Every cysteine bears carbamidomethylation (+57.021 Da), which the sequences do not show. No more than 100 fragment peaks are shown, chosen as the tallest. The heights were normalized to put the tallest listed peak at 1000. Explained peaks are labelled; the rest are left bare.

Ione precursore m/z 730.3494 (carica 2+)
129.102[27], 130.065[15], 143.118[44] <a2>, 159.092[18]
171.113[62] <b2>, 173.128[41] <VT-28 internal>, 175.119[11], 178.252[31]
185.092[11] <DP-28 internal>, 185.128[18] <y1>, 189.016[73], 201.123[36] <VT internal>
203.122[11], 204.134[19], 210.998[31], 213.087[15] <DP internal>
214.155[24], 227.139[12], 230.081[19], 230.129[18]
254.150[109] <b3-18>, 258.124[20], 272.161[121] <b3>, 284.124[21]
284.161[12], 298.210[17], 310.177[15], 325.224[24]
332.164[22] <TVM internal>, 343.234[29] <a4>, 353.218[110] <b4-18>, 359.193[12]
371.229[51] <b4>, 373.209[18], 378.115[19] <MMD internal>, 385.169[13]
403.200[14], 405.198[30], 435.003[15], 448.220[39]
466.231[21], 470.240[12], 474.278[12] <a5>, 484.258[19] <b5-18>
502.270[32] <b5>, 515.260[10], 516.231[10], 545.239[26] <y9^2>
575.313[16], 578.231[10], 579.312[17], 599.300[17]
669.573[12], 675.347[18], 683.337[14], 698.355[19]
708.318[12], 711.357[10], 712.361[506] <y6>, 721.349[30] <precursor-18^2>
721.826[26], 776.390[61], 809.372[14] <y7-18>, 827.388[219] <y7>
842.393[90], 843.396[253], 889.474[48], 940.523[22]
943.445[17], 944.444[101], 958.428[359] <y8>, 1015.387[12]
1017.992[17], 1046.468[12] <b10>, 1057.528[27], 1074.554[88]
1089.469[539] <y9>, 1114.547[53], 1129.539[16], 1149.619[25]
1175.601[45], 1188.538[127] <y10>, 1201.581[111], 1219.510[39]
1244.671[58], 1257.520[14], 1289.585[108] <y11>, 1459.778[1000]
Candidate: AVTVMMDPNSTQR(+10), 0.99
Mods: a heavy SILAC label on R13; Elemental formula: C52[13C]6H100N14[15N]4O21S2; Matched intensity: 48%; Cleavages seen: 8 of 12; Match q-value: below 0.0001; Protein match: Exportin-5 (XPO5, Q9HAV4); Protein positions: 16-28; Neutral mass: 1458.684 Da

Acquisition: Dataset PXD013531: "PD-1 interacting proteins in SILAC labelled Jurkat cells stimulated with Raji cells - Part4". The sample originates from Homo sapiens. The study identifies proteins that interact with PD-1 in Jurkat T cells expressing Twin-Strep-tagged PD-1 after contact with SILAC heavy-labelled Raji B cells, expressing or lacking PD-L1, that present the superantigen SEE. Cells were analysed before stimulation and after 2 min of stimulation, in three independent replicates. Enzyme: trypsin. Tandem mass spectra were obtained on Orbitrap Fusion Lumos. Charge deconvolution was applied to those fragments whose charge was readable.